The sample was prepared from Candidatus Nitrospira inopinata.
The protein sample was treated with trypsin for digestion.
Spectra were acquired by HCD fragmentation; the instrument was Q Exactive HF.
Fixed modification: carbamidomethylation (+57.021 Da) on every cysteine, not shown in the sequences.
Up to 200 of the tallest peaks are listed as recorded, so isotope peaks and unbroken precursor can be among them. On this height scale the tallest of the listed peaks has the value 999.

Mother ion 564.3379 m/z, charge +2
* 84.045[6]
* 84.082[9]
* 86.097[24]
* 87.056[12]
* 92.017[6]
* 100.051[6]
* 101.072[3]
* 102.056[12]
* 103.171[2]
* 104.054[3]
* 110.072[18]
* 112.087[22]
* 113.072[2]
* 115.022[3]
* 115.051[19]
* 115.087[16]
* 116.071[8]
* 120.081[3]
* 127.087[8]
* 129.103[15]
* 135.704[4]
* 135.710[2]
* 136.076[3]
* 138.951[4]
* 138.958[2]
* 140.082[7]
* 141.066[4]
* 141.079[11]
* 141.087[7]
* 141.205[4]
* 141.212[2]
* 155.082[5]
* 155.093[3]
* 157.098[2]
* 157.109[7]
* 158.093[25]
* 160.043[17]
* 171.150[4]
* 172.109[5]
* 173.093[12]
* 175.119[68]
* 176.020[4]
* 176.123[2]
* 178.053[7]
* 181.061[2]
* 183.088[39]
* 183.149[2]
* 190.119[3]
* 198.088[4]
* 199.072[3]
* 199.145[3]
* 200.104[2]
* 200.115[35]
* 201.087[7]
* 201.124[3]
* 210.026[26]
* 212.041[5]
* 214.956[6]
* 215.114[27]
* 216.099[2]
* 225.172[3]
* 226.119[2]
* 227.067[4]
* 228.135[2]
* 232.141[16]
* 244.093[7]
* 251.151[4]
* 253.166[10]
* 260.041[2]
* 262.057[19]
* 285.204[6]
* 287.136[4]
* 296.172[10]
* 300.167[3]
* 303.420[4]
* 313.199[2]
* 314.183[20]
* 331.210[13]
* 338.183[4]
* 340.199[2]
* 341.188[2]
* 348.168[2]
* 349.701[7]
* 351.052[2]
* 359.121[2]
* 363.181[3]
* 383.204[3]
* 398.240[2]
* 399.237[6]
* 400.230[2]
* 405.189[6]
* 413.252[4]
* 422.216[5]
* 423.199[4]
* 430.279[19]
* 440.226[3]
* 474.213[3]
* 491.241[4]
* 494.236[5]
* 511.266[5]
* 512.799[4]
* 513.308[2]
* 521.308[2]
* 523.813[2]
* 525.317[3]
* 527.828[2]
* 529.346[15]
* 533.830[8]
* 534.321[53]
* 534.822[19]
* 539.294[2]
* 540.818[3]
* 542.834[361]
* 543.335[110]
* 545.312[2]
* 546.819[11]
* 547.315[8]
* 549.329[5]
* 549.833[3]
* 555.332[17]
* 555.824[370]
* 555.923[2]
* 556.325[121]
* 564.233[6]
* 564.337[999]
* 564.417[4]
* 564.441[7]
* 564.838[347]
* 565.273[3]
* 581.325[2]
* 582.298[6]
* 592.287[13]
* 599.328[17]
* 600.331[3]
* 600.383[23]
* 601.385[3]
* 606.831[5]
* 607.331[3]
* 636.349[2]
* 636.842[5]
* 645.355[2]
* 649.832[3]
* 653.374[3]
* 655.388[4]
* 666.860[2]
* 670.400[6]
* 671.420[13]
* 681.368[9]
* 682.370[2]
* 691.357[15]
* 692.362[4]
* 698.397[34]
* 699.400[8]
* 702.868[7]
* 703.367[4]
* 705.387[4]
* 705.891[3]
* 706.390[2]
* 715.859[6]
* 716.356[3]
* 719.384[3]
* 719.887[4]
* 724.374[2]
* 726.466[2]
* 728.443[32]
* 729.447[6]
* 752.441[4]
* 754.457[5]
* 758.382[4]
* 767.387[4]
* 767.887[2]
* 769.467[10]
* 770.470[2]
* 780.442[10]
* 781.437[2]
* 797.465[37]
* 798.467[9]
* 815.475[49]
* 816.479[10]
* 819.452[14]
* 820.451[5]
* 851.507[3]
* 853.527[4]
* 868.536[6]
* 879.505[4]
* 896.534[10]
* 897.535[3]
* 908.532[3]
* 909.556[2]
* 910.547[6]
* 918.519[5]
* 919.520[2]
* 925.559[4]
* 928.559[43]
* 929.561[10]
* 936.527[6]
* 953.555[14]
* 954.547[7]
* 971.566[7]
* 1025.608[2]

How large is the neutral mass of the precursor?
Mass (neutral) 1126.661 Da, computed as (m/z − 1.00728) × 2.

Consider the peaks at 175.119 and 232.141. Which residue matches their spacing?
The step is 57.022; glycine (G) has residue mass 57.021 and matches it.

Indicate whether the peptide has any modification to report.
Yes, it bears carbamylation on the N-terminus.

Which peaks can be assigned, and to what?
m/z 175.119: y1 +R
m/z 232.141: y2 +G
m/z 331.210: y3 +V
m/z 430.279: y4 +V
m/z 529.346: y5 +V
m/z 600.383: y6 +A
m/z 671.420: y7 +A
m/z 728.443: y8 +G
m/z 815.475: y9 +S
m/z 928.559: y10 +L
m/z 200.115: b1 +[+43.0058]-R
m/z 313.199: b2 +L
m/z 400.230: b3 +S
m/z 599.328: b6 +GAA
m/z 300.167: b6^2
m/z 698.397: b7 +V
m/z 349.701: b7^2
m/z 797.465: b8 +V
m/z 399.237: b8^2
m/z 896.534: b9 +V
m/z 953.555: b10 +G
m/z 157.109: y1-H2O
m/z 158.093: y1-NH3
m/z 215.114: y2-NH3
m/z 314.183: y3-NH3
m/z 413.252: y4-NH3
m/z 910.547: y10-H2O
m/z 296.172: b2-NH3
m/z 383.204: b3-NH3
m/z 440.226: b4-NH3
m/z 511.266: b5-NH3
m/z 582.298: b6-NH3
m/z 681.368: b7-NH3
m/z 341.188: b7-NH3^2
m/z 780.442: b8-NH3
m/z 879.505: b9-NH3
m/z 936.527: b10-NH3
m/z 285.204: a2
m/z 670.400: a7
m/z 769.467: a8
m/z 868.536: a9
m/z 925.559: a10
m/z 555.332: p-H2O^2
m/z 555.824: p-NH3^2
m/z 564.337: p^2
m/z 129.103: int(VG-CO)
m/z 157.098: int(VG)
m/z 171.150: int(VV-CO)
m/z 198.088: int(SGA-H2O)
m/z 199.145: int(VV)
m/z 200.104: int(GAA)
m/z 201.124: int(LS)
m/z 216.099: int(SGA)
m/z 287.136: int(SGAA)
m/z 86.097: immonium L/I
m/z 112.087: immonium R-NH3
m/z 176.123: y1 isotope
m/z 556.325: p-NH3^2 isotope
m/z 564.838: p^2 isotope
m/z 600.331: b6 isotope
m/z 601.385: y6 isotope
m/z 682.370: b7-NH3 isotope
m/z 699.400: b7 isotope
m/z 729.447: y8 isotope
m/z 770.470: a8 isotope
m/z 798.467: b8 isotope
m/z 816.479: y9 isotope
m/z 897.535: b9 isotope
m/z 929.561: y10 isotope

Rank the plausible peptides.
#1 [+43.0058]-RLSGAAVVVGR - high, 85%

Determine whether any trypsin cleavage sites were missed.
1, C-terminal to R1.